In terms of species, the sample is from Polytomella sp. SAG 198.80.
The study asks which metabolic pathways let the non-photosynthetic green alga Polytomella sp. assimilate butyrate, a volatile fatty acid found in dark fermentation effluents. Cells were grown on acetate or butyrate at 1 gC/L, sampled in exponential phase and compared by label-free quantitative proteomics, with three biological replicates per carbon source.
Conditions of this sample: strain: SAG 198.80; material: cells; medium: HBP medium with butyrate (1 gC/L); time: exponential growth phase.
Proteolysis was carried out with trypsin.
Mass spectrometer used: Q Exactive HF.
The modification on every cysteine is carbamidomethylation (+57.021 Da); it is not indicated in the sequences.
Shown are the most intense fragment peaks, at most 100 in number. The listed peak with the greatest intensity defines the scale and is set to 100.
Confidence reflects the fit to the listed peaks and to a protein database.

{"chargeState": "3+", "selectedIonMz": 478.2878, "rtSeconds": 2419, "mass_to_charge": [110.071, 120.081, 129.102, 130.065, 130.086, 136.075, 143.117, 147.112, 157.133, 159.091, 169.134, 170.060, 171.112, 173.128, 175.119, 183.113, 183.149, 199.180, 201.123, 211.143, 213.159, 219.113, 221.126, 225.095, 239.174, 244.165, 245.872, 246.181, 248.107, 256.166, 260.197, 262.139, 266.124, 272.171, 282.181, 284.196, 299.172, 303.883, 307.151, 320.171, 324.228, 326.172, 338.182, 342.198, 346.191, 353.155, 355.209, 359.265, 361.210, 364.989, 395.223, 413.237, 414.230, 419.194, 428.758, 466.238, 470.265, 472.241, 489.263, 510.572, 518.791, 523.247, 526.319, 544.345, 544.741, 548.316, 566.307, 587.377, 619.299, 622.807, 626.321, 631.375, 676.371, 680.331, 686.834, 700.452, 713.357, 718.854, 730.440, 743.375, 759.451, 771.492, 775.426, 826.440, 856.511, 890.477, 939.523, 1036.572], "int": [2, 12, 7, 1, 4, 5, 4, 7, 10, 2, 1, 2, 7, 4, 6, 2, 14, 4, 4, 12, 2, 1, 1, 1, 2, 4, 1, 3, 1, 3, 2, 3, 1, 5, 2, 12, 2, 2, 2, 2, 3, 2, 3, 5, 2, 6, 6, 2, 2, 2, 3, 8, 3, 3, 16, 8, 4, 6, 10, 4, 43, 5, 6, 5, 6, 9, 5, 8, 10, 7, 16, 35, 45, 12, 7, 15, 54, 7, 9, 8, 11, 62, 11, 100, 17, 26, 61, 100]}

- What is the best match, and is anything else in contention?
  LGLIPLLSHQVDK
Assignment confidence: very strong

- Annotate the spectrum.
  110.071: imm. H
129.102: y1-H2O
130.086: y1-NH3
143.117: a2
147.112: y1
171.112: b2
173.128: internal LS-CO
183.113: internal LS-H2O
183.149: internal IP-CO
201.123: internal LS
211.143: internal IP
225.095: internal SH
262.139: y2
266.124: internal HQ
284.196: b3
320.171: internal LSH-H2O
324.228: internal LIP
338.182: internal LSH
353.155: internal SHQ
361.210: y3
466.238: internal LSHQ
470.265: y8++
472.241: y4-NH3
489.263: y4
518.791: y9++
548.316: internal PLLSH
626.321: y5
676.371: internal PLLSHQ
713.357: y6
826.440: y7
939.523: y8
1036.572: y9

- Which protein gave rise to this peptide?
  Plastid-encoded RNA polymerase subunit alpha (PPAR00522_LOCUS1934, A0A7S0YE55, Polytomella parva), residues 75 to 87.

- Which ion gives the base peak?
  The peak at m/z 826.440 belongs to y7, i.e. the last 7 residues (LSHQVDK), charge 1+.

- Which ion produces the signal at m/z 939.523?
  Peak m/z 939.523 -> y8: the last 8 residues (LLSHQVDK), charge 1+.